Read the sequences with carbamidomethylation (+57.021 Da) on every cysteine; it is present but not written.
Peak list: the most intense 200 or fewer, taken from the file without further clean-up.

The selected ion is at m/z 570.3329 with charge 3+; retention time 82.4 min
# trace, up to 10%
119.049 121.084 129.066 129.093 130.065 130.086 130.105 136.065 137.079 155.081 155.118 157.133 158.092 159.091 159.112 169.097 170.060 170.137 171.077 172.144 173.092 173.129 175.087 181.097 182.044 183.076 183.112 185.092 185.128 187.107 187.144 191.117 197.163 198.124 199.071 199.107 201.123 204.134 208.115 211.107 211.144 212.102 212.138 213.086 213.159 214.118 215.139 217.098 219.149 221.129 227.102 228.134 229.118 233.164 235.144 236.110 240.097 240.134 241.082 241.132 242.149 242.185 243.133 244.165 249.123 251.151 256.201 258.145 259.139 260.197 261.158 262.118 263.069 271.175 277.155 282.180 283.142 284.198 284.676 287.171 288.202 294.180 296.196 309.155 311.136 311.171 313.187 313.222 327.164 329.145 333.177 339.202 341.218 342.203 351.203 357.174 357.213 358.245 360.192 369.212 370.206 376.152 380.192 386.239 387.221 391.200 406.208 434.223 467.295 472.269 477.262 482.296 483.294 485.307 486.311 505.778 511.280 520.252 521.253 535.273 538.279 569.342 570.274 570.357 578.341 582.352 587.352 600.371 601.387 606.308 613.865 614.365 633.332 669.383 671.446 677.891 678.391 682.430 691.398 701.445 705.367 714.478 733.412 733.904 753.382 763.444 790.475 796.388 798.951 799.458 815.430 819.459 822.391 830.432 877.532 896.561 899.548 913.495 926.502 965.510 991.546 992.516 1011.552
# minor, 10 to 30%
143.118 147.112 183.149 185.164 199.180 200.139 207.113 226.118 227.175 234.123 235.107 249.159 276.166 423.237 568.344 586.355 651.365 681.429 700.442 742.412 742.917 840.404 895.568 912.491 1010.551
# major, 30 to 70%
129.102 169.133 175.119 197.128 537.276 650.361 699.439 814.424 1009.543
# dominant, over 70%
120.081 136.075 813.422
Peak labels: y1 +R (175.119); y2 +T (276.166); y3 +F (423.237); y4 +N (537.276); y5 +L (650.361); y6 +Y (813.422); y7 +V (912.491); y8 +P (1009.543); b2 +KA (200.139); b3 +S (287.171); b4 +V (386.239); b5 +V (485.307); b6 +T (586.355); b7 +L (699.439); b9 +PV (895.568); y1-NH3 (158.092); y2-NH3 (259.139); y3-NH3 (406.208); y4-NH3 (520.252); y5-NH3 (633.332); y8-NH3 (992.516); b2-NH3 (183.112); b4-NH3 (369.212); b5-H2O (467.295); b6-H2O (568.344); b6-H2O²⁺ (284.676); b7-H2O (681.429); b7-H2O²⁺ (341.218); a2 (172.144); a4 (358.245); a7 (671.446); internal SV-CO (159.112); internal SV-H2O (169.097); internal PV-CO (169.133); internal VT-CO (173.129); internal LP-CO (183.149); internal SV (187.107); internal TL-CO (187.144); internal PV (197.128); internal VT (201.123); internal LP (211.144); internal TL (215.139); internal FT-CO (221.129); internal LN (228.134); internal ASV-H2O (240.134); internal FT (249.123); internal YL-CO (249.159); internal ASV (258.145); internal YL (277.155); internal ASVV (357.213); internal PVY (360.192); internal SVVT (387.221); internal YLN (391.200); Imm-F (120.081); Imm-Y (136.075); Imm-F 13C (121.084); Imm-Y 13C (137.079); internal PV-CO 13C (170.137); b5 13C (486.311); y4-NH3 13C (521.253); y4 13C (538.279); y5 13C (651.365); b7-H2O 13C (682.430); b7 13C (700.442); b7 13C2 (701.445); y6 13C (814.424); y6 13C2 (815.430); y7 13C (913.495); y8 13C (1010.551); y8 13C2 (1011.552)
Rank 1: KASVVTLPVYLNFTR as its M+1 isotope
Estimated confidence: very likely, 90%
PTMs: none | Share of listed intensity explained: 63% | Measured neutral mass: 1707.977 Da (M+1 peak) | Order not shown by the fragments: K1-A2
Likely co-fragmented peptide: NFPQTALVSFATTGEK (3+), giving y1 (147.112); b2 (262.118); y3 (333.177); y4 (434.223); y5 (535.273); y6 (606.308); y8 (840.404)

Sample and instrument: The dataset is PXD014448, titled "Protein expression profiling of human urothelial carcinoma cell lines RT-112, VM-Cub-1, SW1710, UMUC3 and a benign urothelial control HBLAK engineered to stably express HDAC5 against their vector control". Material from Homo sapiens was analysed. Conditions of this sample: strain: VM-CUB-1; material: cultured cells; genotype: HDAC5 overexpression (lentiviral); health: urothelial carcinoma; medium: DMEM GlutaMAX with 10% fetal calf serum. Digestion enzyme: trypsin. Recorded with HCD fragmentation (instrument: Q Exactive).